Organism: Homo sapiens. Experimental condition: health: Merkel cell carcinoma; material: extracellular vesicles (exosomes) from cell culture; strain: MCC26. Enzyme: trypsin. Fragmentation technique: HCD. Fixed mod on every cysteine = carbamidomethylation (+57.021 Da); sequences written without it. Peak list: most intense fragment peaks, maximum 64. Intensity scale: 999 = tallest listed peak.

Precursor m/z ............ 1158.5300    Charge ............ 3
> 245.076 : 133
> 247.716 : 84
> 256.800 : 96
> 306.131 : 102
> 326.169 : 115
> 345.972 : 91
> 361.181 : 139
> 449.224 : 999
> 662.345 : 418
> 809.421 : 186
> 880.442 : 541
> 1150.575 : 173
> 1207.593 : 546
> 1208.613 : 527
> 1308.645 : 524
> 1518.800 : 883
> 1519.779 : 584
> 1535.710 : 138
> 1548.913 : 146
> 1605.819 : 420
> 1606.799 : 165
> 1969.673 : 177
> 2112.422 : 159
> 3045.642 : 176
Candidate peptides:
* TGGDEQQALCTDEFSDISPLTGGNVAFSTLEGR with an M+1 precursor, 85%
Modifications: only the fixed ones; Theoretical neutral mass: 3471.5736 Da; Explained intensity: 53%; Backbone bonds with an ion: 9 of 32; Protein match: Laminin subunit gamma-1 (LAMC1, P11047); Taxon: Homo sapiens; Observed mass: 3472.568 Da (M+1 peak); Order not fixed by the main ion series: T1-I17, P19-L20, G23-V25, S28-L30, E31-R33
Fragment assignments: int. DE (245.076), y3 (361.181), y6 (662.345), y7 (809.421), y8 (880.442), y11 (1150.575), y12 (1207.593), y13 (1308.645), y15 (1518.800), y16 (1605.819)